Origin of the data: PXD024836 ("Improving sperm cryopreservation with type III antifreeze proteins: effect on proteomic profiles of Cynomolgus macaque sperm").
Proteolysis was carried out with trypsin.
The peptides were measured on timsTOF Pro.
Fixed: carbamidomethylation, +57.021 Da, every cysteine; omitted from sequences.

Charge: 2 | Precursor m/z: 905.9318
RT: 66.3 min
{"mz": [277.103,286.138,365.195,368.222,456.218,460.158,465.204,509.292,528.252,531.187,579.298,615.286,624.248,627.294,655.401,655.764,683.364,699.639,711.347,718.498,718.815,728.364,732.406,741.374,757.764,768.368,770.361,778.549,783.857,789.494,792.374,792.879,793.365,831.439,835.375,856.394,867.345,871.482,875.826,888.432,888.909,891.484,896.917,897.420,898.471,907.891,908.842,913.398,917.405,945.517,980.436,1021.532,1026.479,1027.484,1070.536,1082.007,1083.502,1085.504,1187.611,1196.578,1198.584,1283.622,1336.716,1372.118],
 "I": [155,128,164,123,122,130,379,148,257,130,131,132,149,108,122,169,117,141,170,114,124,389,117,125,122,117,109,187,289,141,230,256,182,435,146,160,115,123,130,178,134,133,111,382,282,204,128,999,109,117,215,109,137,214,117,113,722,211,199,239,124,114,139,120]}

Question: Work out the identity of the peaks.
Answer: {"internal-IGD": 286.138, "y4+": 465.204, "b4+": 528.252, "b5+": 615.286, "b6-NH3+": 711.347, "b6+": 728.364, "b7-NH3+": 768.368, "y14-NH3++": 783.857, "y14++": 792.374, "y14++ iso1": 792.879, "y7+": 856.394, "parent-H2O++": 896.917, "parent-NH3++": 897.420, "b8+": 898.471, "y8+": 913.398, "y9+": 1026.479, "b10+": 1070.536, "y10+": 1083.502, "y11+": 1196.578, "y12+": 1283.622}

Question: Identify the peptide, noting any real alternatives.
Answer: LNWNSLGIGDYITGCK (99%)

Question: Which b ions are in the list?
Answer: b4, b5, b6, b8 and b10.